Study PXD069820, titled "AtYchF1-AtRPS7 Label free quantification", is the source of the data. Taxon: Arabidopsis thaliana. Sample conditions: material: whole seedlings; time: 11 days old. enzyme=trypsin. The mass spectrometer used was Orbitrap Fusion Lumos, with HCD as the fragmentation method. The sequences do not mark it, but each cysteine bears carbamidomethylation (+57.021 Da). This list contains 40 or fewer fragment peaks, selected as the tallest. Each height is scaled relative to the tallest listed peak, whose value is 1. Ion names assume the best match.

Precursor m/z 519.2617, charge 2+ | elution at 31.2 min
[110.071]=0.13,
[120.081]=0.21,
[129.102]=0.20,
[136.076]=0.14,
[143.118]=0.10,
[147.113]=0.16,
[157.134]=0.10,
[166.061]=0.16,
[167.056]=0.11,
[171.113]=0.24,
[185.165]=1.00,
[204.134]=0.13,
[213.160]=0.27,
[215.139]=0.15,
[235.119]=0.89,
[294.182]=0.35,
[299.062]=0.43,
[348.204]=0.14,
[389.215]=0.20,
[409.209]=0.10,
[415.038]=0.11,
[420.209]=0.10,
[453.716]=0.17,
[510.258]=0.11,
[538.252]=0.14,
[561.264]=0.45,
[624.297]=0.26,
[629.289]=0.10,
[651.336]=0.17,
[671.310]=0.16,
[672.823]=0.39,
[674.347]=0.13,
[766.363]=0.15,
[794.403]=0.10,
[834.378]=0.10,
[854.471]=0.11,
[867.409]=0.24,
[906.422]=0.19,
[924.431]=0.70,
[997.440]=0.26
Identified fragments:
ion	m/z
y1 +K	147.113
y2 +F	294.182
y3 +D	409.209
y4 +E	538.252
y5 +I	651.336
y6 +D	766.363
y7 +T	867.409
y8 +G	924.431
b2 +IG	171.113
y1-H2O	129.102
y8-H2O	906.422
y8-H2O++	453.716
a2	143.118
p-H2O++	510.258
imm(F)	120.081
Peptide call: IGTDIEDFK
P(correct): 99%
Next best: none in contention
Formula: C46H72N10O17 | Monoisotopic mass: 1036.5077 Da | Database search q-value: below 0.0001 | Measured neutral mass: 1036.509 Da | Stretches of unproven order: none
Probable second peptide in the scan: LVPHLYCIGDANGK, 3+, precursor 519.60. Ions: y2 204.134, b2 213.160, y4 389.215, y6 561.264, y7 674.347, y8 834.378, y9 997.440